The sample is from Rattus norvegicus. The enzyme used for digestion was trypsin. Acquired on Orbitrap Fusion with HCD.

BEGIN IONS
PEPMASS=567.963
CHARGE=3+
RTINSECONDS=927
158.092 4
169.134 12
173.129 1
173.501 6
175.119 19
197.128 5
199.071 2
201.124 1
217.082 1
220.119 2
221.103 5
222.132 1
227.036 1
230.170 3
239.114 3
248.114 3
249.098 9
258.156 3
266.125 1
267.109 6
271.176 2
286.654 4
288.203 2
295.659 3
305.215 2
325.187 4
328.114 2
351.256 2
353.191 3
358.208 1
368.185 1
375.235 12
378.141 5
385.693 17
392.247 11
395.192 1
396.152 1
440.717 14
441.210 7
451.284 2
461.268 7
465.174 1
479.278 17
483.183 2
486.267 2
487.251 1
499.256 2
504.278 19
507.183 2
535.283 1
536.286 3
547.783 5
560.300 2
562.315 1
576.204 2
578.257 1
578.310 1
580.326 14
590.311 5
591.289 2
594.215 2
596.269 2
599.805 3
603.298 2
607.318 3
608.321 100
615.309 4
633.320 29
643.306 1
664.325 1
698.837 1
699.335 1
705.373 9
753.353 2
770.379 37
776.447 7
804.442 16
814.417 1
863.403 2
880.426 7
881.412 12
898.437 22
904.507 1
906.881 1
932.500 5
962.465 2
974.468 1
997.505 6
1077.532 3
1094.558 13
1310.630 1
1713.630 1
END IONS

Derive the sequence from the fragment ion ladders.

Precursor m/z 567.963 at 3+ works out to 1700.867 Da neutral mass.

Here is the y series, read from the C-terminus and starting from water plus a proton (19.018):
y1 175.119: +156.101 = R
y2 288.203: +113.084 = L/I
y3 375.235: +87.032 = S
y4 504.278: +129.043 = E
y5 633.320: +129.042 = E
y6 770.379: +137.059 = H
y7 898.437: +128.058 = Q
y8 997.505: +99.068 = V
y9 1094.558: +97.053 = P
y11 1310.630: +216.072 = tentatively D + T, or E + S, order unknown
The last y ion falls 391.24 short of MH+, which corresponds to S with the terminal +304.21

Reading the b ions from the N-terminus, with a proton (1.007) as the start:
b1 392.247: +391.240 = S with the terminal +304.21
b2 479.278: +87.031 = S
b3 608.321: +129.043 = E
b4 705.373: +97.052 = P
b5 804.442: +99.069 = V
b6 932.500: +128.058 = Q

Matched to [+304.2071]-SSEPVQHEESIR, 1700.865 Da calc. These steps cannot tell L from I.

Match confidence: high
Labelled peaks: 175.12 y1 | 288.20 y2 | 375.24 y3 | 504.28 y4 | 633.32 y5 | 770.38 y6 | 385.69 y6^2 | 898.44 y7 | 997.51 y8 | 499.26 y8^2 | 1094.56 y9 | 547.78 y9^2 | 1310.63 y11 | 392.25 b1 | 479.28 b2 | 608.32 b3 | 705.37 b4 | 804.44 b5 | 932.50 b6 | 535.28 b7^2 | 599.81 b8^2 | 664.33 b9^2 | 158.09 y1-NH3 | 271.18 y2-NH3 | 358.21 y3-NH3 | 486.27 y4-H2O | 487.25 y4-NH3 | 615.31 y5-H2O | 753.35 y6-NH3 | 880.43 y7-H2O | 881.41 y7-NH3 | 440.72 y7-H2O^2 | 441.21 y7-NH3^2 | 1077.53 y9-NH3 | 603.30 y10-H2O^2 | 461.27 b2-H2O | 590.31 b3-H2O | 591.29 b8-NH3^2 | 698.84 b10-H2O^2 | 699.34 b10-NH3^2 | 451.28 a2 | 580.33 a3 | 776.45 a5 | 904.51 a6 | 169.13 int. PV-CO | 173.13 int. SI-CO | 197.13 int. PV | 199.07 int. SE-H2O | 201.12 int. SI | 217.08 int. SE | 239.11 int. HE-CO | 249.10 int. HE-H2O | 266.13 int. QH | 267.11 int. HE | 325.19 int. PVQ | 378.14 int. HEE-H2O | 396.15 int. HEE | 483.18 int. HEES | 305.22 whole tag